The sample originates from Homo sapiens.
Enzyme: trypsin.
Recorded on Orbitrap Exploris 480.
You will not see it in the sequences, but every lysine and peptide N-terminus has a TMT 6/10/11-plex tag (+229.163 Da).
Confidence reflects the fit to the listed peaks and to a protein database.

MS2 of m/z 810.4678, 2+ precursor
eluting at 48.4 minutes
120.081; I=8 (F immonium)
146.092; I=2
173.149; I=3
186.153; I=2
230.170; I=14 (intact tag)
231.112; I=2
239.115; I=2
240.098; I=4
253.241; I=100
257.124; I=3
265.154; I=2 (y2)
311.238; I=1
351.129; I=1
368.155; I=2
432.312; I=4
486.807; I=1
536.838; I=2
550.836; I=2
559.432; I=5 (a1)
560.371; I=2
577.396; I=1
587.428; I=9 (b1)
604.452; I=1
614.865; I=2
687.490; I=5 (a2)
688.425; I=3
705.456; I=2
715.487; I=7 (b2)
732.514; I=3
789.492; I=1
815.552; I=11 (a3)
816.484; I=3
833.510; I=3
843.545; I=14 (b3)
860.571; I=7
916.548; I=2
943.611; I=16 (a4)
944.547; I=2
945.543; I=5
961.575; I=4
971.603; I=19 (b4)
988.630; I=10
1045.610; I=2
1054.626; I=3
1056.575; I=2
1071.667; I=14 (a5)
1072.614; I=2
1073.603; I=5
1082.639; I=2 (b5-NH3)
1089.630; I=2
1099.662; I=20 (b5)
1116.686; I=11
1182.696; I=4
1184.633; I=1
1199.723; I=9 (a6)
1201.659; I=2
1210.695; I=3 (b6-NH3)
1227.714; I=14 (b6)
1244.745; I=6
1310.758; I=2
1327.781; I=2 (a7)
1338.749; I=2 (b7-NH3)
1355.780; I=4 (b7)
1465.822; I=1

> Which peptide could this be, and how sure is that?
KQQQQQQFV - 98%

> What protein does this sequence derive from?
PRELI domain-containing protein 1, mitochondrial (PRELID1, Q9Y255), residues 211 to 219.

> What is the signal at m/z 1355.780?
The peak at m/z 1355.780 comes from b7, that is, the first 7 residues (KQQQQQQ), charge 1+.

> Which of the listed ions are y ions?
y2.